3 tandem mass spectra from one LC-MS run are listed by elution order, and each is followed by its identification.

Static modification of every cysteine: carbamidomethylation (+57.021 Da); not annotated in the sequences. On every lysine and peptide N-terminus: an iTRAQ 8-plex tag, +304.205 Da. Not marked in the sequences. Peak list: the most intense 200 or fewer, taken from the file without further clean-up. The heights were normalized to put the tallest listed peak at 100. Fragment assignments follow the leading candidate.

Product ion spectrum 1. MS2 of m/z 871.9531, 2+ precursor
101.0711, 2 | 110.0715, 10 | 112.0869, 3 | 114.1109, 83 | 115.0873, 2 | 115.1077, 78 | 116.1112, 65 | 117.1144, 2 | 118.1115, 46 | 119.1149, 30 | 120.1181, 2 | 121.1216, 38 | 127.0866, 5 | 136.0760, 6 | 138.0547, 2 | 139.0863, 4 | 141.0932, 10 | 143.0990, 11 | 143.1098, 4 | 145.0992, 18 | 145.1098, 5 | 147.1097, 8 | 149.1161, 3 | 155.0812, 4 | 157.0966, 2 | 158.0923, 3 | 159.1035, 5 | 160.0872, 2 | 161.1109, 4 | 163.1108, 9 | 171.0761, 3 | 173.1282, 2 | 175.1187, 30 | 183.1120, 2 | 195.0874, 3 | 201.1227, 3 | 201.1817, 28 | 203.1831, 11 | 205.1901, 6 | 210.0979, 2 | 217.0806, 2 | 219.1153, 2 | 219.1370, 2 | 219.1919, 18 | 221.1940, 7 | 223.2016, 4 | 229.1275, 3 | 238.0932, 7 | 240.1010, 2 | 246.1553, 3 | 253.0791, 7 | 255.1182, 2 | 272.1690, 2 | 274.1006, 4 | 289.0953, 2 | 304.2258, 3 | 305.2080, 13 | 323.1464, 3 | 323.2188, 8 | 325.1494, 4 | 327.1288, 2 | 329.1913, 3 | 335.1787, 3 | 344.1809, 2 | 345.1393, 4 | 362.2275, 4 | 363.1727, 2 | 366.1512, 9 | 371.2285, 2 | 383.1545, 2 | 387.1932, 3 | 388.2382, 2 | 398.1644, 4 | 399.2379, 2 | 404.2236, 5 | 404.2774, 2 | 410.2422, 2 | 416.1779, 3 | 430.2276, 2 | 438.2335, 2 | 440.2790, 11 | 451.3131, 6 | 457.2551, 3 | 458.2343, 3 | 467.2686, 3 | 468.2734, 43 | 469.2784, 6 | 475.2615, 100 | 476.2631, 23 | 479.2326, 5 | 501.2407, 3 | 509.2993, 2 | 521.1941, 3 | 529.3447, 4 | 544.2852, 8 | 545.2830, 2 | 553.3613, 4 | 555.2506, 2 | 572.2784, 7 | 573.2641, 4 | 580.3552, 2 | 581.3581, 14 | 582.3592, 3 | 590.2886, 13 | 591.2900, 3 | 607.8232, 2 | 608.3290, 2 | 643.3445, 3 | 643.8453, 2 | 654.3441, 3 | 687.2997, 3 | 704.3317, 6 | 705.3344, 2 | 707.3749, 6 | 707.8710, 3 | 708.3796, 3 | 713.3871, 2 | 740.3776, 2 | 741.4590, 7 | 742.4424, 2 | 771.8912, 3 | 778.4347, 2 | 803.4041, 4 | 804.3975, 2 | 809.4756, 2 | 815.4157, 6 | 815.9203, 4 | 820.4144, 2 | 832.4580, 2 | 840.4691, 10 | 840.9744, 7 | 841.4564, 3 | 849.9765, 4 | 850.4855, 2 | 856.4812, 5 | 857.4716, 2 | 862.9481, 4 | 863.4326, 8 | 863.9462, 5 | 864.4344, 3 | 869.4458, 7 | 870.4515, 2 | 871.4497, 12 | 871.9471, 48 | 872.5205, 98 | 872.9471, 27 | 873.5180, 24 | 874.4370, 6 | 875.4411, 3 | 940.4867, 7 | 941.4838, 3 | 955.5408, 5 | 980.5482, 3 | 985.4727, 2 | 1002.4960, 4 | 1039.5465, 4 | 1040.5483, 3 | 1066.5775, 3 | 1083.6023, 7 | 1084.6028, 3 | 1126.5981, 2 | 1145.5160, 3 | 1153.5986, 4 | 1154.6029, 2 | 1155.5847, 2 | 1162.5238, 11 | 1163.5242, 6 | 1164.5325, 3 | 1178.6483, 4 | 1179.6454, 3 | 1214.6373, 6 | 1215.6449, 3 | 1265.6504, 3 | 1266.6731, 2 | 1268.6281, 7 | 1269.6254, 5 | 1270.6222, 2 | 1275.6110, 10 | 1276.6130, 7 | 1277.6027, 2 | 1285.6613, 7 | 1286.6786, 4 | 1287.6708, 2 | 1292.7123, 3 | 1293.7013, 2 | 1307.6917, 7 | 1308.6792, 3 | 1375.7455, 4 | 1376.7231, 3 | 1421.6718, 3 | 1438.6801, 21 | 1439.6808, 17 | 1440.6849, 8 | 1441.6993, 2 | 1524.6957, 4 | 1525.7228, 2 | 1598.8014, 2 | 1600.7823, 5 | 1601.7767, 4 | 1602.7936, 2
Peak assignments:
y1: 175.1187
y2: 246.1553
y4: 404.2236
y5: 475.2615
y6: 590.2886
y7: 704.3317
y8: 803.4041
y9: 874.4370
y10: 1002.4960
y11: 1162.5238
y12: 1275.6110
b1: 468.2734
b2: 581.3581
b4: 869.4458
b5: 940.4867
b6: 1039.5465
b7: 1153.5986
b8: 1268.6281
y1-NH3: 158.0923
y2-NH3: 229.1275
y3-H2O: 329.1913
y4-NH3: 387.1932
y5-H2O: 457.2551
y5-NH3: 458.2343
y6-H2O: 572.2784
y6-NH3: 573.2641
y7-NH3: 687.2997
y10-NH3: 985.4727
a1: 440.2790
a2: 553.3613
a3: 713.3871
a4: 841.4564
precursor-NH3²⁺: 863.4326
precursor²⁺: 871.9471
int(CQ): 289.0953
int(N[+0.9840]AGT): 345.1393
Q immonium: 101.0711
R-NH3 immonium: 112.0869
Y immonium: 136.0760
tag reporter: 114.1109
tag reporter: 115.1077
tag reporter: 116.1112
tag reporter: 117.1144
tag reporter: 118.1115
tag reporter: 119.1149
tag reporter: 120.1181
tag reporter: 121.1216
b1 isotope: 469.2784
y5 isotope: 476.2631
b2 isotope: 582.3592
y6 isotope: 591.2900
y7 isotope: 705.3344
b4 isotope: 870.4515
y9 isotope: 875.4411
b5 isotope: 941.4838
b6 isotope: 1040.5483
b7 isotope: 1154.6029
y11 isotope: 1163.5242
y11 2nd isotope: 1164.5325
b8 isotope: 1269.6254
b8 2nd isotope: 1270.6222
y12 isotope: 1276.6130
Proposed peptide: YICQAVNN[+0.9840]AGTAR [0.90]
Molecular formula: C66[13C]7H119N22[15N]O24S
Bonds covered: 11 of 12
Protein's organism: Penaeus vannamei
Precursor neutral mass: 1741.892 Da
Order not shown by the fragments: G10-T11

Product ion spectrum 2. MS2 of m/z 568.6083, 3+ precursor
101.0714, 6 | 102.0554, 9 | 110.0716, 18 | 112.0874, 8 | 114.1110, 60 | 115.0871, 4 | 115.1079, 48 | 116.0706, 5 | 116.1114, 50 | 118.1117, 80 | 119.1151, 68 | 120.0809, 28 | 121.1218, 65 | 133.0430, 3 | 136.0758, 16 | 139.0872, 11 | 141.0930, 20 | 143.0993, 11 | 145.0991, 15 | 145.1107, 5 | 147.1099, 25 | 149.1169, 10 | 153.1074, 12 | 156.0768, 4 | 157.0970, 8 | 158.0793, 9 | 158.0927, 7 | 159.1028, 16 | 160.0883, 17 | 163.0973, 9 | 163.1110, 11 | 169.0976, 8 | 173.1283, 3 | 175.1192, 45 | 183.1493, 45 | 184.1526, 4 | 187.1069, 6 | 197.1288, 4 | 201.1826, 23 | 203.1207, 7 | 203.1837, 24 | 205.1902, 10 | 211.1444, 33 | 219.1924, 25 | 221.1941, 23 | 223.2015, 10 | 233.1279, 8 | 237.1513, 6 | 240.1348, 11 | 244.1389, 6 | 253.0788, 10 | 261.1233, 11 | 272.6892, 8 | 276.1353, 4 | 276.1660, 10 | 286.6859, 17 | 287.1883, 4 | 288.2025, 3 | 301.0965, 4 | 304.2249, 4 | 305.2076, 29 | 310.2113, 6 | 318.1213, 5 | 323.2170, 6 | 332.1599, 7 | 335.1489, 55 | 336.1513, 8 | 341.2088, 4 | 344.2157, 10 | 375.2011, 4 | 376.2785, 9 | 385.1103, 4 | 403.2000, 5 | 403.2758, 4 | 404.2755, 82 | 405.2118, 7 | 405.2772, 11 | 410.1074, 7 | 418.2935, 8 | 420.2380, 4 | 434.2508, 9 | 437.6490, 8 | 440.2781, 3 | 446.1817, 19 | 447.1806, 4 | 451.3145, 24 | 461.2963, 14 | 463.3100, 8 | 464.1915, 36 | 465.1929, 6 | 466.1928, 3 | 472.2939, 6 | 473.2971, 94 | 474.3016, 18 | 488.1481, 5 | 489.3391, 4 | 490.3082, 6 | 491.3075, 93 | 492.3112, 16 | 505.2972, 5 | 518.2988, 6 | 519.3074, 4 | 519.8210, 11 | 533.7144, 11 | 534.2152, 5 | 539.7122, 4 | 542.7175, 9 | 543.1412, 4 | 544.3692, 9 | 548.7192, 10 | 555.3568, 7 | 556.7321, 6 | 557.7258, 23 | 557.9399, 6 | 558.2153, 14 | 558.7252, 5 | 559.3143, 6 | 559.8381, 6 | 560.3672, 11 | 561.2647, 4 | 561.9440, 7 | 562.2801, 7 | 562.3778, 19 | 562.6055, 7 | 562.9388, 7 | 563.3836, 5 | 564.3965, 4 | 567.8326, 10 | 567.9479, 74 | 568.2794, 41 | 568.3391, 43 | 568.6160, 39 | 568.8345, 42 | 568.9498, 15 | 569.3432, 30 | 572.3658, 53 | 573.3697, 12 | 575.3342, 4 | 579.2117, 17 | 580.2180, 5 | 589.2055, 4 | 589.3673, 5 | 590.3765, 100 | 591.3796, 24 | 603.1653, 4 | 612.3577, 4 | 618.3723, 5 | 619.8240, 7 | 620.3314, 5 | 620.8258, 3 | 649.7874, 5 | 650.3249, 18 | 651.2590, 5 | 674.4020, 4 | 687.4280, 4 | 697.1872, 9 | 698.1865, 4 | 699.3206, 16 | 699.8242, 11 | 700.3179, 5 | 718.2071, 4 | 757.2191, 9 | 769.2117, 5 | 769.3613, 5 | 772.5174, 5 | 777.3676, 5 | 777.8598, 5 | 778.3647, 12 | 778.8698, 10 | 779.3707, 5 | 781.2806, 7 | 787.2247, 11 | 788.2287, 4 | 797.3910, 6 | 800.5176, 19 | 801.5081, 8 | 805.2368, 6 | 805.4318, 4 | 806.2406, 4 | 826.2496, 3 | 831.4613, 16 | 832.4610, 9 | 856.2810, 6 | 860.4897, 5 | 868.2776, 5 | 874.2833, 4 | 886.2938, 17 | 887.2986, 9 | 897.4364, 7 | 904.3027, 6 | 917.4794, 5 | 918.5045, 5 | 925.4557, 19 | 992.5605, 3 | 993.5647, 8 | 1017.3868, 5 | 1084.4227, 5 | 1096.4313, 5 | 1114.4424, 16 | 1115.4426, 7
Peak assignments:
y1: 175.1192
y2: 335.1489
y3: 464.1915
y4: 579.2117
y5: 718.2071
y6: 805.2368
y7: 904.3027
y8: 1017.3868
y9: 1114.4424
y9²⁺: 557.7258
b1: 404.2755
b2: 491.3075
b3: 590.3765
b4: 687.4280
b5: 800.5176
y1-NH3: 158.0927
y2-NH3: 318.1213
y3-H2O: 446.1817
y6-H2O: 787.2247
y7-H2O: 886.2938
y9-H2O: 1096.4313
y9-H2O²⁺: 548.7192
b2-H2O: 473.2971
b3-H2O: 572.3658
a1: 376.2785
a2: 463.3100
a3: 562.3778
a5: 772.5174
precursor-H2O³⁺: 562.6055
int(SV-H2O): 169.0976
int(PI-CO): 183.1493
int(SV): 187.1069
int(VP): 197.1288
int(PI): 211.1444
int(VPI): 310.2113
int(PIVSD[+23.9581]D): 651.2590
E immonium: 102.0554
R-NH3 immonium: 112.0874
C(cam) immonium: 133.0430
tag reporter: 114.1110
tag reporter: 115.1079
tag reporter: 116.1114
tag reporter: 118.1117
tag reporter: 119.1151
tag reporter: 121.1218
int(PI-CO) isotope: 184.1526
y2 isotope: 336.1513
b1 isotope: 405.2772
y3-H2O isotope: 447.1806
y3 isotope: 465.1929
y3 2nd isotope: 466.1928
b2-H2O isotope: 474.3016
b2 isotope: 492.3112
precursor-H2O³⁺ isotope: 562.9388
a3 isotope: 563.3836
b3-H2O isotope: 573.3697
y4 isotope: 580.2180
b3 isotope: 591.3796
y6-H2O isotope: 788.2287
y6 isotope: 806.2406
y7-H2O isotope: 887.2986
y9 isotope: 1115.4426
Proposed peptide: VSVPIVSDDECR plus an aluminium ion in place of three protons (+23.958 Da), site not determined [0.90]
Precursor neutral mass: 1702.803 Da

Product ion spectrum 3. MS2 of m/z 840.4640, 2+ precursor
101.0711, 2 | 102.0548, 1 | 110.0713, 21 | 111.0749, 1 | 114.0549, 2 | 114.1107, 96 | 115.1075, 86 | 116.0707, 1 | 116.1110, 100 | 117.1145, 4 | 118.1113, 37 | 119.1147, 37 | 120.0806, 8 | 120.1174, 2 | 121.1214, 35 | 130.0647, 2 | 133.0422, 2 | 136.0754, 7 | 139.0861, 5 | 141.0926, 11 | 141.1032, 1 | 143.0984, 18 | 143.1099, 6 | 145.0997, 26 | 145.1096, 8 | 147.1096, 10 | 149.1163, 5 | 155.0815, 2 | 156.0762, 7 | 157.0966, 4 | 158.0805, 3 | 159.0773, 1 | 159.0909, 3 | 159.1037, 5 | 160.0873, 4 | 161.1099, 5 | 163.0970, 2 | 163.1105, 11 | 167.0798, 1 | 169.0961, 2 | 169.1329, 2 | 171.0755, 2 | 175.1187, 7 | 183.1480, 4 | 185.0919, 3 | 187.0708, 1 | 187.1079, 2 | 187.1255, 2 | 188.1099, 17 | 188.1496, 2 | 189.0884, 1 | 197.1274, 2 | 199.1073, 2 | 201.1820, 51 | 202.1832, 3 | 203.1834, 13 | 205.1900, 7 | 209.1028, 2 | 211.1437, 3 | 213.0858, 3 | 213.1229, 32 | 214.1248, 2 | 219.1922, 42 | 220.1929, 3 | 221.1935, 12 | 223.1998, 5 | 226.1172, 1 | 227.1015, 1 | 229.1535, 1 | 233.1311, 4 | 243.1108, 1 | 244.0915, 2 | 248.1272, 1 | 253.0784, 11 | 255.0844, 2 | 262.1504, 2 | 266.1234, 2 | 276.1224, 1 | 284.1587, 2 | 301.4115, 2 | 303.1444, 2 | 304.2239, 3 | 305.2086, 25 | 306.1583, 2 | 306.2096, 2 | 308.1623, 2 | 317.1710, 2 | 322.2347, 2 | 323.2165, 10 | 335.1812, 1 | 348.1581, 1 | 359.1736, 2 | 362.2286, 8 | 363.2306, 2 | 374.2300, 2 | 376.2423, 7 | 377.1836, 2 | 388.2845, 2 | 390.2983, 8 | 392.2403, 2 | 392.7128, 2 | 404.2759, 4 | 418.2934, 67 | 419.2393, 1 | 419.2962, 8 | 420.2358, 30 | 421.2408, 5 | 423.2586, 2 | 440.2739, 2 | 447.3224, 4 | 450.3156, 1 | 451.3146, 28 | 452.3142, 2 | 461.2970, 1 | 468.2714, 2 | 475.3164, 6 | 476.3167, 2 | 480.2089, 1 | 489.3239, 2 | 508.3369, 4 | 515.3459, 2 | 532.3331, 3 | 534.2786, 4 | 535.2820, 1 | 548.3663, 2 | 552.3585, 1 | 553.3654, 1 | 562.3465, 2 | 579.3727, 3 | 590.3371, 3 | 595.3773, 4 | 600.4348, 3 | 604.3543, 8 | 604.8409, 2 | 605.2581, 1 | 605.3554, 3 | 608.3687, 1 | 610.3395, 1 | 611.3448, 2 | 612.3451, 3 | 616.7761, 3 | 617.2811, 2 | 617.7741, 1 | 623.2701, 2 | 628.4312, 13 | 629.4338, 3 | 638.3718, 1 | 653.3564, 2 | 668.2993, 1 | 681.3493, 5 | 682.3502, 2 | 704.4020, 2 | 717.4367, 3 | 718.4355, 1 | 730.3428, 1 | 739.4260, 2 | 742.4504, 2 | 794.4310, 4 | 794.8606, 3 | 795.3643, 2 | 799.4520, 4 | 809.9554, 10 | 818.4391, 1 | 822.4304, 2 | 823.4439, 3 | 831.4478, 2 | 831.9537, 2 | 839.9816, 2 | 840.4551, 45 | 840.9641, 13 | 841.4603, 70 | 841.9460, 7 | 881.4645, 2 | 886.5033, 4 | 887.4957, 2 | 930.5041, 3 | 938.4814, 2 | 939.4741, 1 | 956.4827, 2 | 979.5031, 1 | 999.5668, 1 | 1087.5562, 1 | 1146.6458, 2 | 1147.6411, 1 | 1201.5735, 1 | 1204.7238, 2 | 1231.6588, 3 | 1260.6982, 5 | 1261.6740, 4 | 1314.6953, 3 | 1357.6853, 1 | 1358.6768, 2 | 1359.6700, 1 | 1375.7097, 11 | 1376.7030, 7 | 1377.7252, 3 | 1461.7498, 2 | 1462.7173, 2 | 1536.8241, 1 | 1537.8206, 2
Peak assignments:
y1: 451.3146
y2: 508.3369
y3: 595.3773
y4: 742.4504
y5: 799.4520
y6: 886.5033
y7: 999.5668
y8: 1146.6458
y9: 1260.6982
b1: 420.2358
b2: 534.2786
b3: 681.3493
b4: 794.4310
b5: 881.4645
b6: 938.4814
a1: 392.2403
a3: 653.3564
precursor-H2O²⁺: 831.4478
precursor-NH3²⁺: 831.9537
precursor²⁺: 840.4551
intact tag: 305.2086
tag reporter: 114.1107
tag reporter: 115.1075
tag reporter: 116.1110
tag reporter: 117.1145
tag reporter: 118.1113
tag reporter: 119.1147
tag reporter: 120.1174
tag reporter: 121.1214
intact tag isotope: 306.2096
b1 isotope: 421.2408
y1 isotope: 452.3142
b2 isotope: 535.2820
b3 isotope: 682.3502
precursor²⁺ isotope: 840.9641
y8 isotope: 1147.6411
Proposed peptide: N[+0.9840]NFLSGFSGK [0.90]
Molecular formula: C62[13C]14H118N18[15N]2O22
Bonds covered: 9 of 9
Precursor neutral mass: 1678.913 Da
Order not shown by the fragments: none

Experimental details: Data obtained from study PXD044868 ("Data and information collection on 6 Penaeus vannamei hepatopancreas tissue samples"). Sample species: Penaeus vannamei. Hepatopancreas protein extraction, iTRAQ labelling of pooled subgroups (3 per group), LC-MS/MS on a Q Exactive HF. Sample conditions: material: hepatopancreas; treatment: white spot syndrome virus infection; time: 12 h post infection. The enzyme used for digestion was trypsin. Tandem mass spectra were obtained on Q Exactive HF.